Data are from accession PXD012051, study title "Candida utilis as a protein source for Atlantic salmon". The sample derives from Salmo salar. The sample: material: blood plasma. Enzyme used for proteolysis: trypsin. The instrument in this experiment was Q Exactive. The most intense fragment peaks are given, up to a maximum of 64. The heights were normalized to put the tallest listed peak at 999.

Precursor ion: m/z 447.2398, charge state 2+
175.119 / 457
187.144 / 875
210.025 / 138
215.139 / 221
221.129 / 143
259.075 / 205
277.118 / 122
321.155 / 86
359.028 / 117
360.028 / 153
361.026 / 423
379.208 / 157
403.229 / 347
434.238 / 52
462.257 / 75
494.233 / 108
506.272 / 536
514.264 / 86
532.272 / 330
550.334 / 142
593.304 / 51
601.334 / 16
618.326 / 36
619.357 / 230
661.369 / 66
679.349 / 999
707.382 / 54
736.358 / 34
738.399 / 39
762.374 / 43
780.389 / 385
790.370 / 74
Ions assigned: 175.119 = y1 +R; 403.229 = y3 +VE; 532.272 = y4 +E; 780.389 = y6 +TF; 215.139 = b2 +LT; 514.264 = y4-H2O; 762.374 = y6-H2O; 187.144 = a2; 277.118 = FE internal
Assignment: LTFEVER
Probability correct: 99%
Modifications: none
Calculated monoisotopic mass: 892.4654 Da
Matched intensity: 42%
Bond coverage: 5 of 6
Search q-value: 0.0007
Protein: Protein Z-dependent protease inhibitor (serpina10b, A0A1S3SPJ9)
Location: 128-134
Organism: Salmo salar
Order taken from the database: V5-E6